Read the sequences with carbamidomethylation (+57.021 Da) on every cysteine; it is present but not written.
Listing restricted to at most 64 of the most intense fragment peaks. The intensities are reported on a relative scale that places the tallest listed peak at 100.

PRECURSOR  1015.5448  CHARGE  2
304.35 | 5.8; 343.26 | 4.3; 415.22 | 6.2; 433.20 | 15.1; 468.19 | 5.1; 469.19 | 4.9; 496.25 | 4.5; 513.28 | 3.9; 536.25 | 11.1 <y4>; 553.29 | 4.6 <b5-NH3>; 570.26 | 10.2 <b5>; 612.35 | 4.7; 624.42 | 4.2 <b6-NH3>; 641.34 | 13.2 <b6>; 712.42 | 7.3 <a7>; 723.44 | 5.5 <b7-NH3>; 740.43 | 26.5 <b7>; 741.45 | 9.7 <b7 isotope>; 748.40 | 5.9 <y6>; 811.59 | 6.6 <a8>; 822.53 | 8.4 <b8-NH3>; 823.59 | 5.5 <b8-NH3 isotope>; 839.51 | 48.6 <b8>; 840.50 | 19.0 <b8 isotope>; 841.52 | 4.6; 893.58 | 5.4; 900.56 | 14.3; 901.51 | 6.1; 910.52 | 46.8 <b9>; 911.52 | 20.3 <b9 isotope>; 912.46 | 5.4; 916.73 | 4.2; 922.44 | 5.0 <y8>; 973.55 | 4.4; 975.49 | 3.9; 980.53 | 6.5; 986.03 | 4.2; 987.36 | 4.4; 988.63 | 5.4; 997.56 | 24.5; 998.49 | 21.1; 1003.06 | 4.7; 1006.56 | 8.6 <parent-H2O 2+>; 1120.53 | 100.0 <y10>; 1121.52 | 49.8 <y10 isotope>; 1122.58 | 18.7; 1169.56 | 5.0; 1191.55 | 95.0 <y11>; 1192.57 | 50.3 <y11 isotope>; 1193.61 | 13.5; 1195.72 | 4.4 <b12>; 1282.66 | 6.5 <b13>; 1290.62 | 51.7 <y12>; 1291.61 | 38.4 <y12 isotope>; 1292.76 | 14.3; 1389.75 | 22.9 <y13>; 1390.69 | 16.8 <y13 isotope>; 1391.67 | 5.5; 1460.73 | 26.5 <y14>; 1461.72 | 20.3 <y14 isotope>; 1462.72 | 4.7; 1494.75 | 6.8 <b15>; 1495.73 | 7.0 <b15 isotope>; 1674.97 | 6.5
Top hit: KVENVAVVAPTSSPDTFIR (0.99)
Modified residues: none | Share of listed intensity explained: 76% | Bonds covered: 9 of 18 | Observed mass: 2029.075 Da | Order not shown by the fragments: K1-V5, P10-T11, P14-D15, T16-R19

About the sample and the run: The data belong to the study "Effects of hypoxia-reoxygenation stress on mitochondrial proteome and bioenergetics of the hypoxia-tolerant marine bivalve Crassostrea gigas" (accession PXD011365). Sample organism: Magallana gigas. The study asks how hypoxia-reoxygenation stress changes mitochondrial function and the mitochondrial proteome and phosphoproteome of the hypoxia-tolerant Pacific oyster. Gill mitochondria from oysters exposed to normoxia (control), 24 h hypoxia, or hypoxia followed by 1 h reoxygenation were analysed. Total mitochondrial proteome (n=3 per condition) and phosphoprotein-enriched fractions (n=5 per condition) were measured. Sample details: material: gill mitochondria; extract: phosphoprotein-enriched mitochondrial proteins. For digestion, trypsin was used. Low-resolution MS/MS; allow 0.5 m/z on fragment masses.